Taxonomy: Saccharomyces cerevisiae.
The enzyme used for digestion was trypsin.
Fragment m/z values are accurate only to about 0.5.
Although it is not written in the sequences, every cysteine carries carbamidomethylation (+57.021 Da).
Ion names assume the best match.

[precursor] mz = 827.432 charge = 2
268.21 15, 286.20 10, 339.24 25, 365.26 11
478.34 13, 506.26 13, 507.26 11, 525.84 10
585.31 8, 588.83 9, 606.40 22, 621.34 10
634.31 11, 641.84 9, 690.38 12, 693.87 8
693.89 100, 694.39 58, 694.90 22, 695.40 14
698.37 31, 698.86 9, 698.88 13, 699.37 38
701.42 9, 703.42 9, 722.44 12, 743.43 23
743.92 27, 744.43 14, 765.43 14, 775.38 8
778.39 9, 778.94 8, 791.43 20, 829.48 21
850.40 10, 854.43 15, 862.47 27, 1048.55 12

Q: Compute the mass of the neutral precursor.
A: First m/z − 1.00728, then × 2: 1652.849 Da.

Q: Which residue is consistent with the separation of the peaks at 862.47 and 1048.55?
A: The residue matching the gap of 186.08 is tryptophan (W), residue mass 186.08.

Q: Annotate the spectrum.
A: 506.26 -> y4; 690.38 -> y6; 791.43 -> y7; 862.47 -> y8; 1048.55 -> y9; 588.83 -> y10++; 693.89 -> y12++; 743.43 -> y13++; 778.94 -> y14++; 268.21 -> b3; 365.26 -> b4; 478.34 -> b5; 606.40 -> b6; 775.38 -> b7-NH3

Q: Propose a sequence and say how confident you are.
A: PAVPIQWATAIDESR
Match confidence: firm

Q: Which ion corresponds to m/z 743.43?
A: mz=743.43; ion=y13++; description=the last 13 residues (VPIQWATAIDESR), charge 2+